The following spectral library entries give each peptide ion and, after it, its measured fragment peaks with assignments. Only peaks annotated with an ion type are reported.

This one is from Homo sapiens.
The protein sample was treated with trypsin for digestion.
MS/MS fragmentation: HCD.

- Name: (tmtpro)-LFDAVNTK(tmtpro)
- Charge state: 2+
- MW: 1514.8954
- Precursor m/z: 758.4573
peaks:
1. 120.081 <27> imm F
2. 305.216 <49> intact tag
3. 390.304 <45> a1
4. 418.300 <68> b1
5. 451.319 <32> y1
6. 552.366 <64> y2
7. 565.365 <31> b2
8. 666.409 <91> y3
9. 680.393 <100> b3
10. 751.430 <84> b4
11. 765.481 <35> y4
12. 836.518 <41> y5
13. 850.501 <70> b5
14. 964.544 <30> b6
15. 1098.614 <21> y7
Confidence: 99%